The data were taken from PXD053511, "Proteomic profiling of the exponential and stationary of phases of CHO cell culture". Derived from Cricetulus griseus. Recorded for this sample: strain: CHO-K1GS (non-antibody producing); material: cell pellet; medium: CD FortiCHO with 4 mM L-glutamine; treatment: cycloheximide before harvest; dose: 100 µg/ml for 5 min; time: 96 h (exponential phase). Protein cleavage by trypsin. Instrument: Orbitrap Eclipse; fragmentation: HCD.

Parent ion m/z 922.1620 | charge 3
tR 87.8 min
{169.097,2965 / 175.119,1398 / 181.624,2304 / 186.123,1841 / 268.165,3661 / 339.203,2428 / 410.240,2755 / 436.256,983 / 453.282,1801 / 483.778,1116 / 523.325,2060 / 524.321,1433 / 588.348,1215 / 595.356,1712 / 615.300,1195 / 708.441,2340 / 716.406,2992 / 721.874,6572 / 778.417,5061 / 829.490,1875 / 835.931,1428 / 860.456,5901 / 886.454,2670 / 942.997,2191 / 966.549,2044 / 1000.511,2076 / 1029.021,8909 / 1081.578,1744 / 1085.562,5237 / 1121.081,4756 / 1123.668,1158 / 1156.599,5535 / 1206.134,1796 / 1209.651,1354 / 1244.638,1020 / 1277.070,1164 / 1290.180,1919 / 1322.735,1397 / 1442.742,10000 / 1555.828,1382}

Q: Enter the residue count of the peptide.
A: 27 residues in total.

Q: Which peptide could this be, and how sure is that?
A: GKPAVAALGDLTDLPTYDHIQAALASR [99%]

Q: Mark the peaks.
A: [(169.097, "b(2)-NH3"), (175.119, "y(1)"), (186.123, "b(2)"), (268.165, "internal PAV"), (339.203, "internal PAVA"), (410.240, "internal PAVAA"), (436.256, "b(5)-NH3"), (453.282, "b(5)"), (483.778, "y(9)^2"), (523.325, "internal PAVAAL"), (524.321, "b(6)"), (588.348, "y(6)"), (595.356, "b(7)"), (708.441, "b(8)"), (716.406, "y(7)"), (721.874, "y(13)^2"), (778.417, "y(14)^2"), (829.490, "y(8)"), (835.931, "y(15)^2"), (860.456, "y(25)^3"), (886.454, "y(16)^2"), (942.997, "y(17)^2"), (966.549, "y(9)"), (1000.511, "y(18)^2"), (1029.021, "y(19)^2"), (1081.578, "y(10)"), (1085.562, "y(20)^2"), (1121.081, "y(21)^2"), (1156.599, "y(22)^2"), (1206.134, "y(23)^2"), (1209.651, "b(13)"), (1244.638, "y(11)"), (1290.180, "y(25)^2"), (1322.735, "b(14)"), (1442.742, "y(13)"), (1555.828, "y(14)")]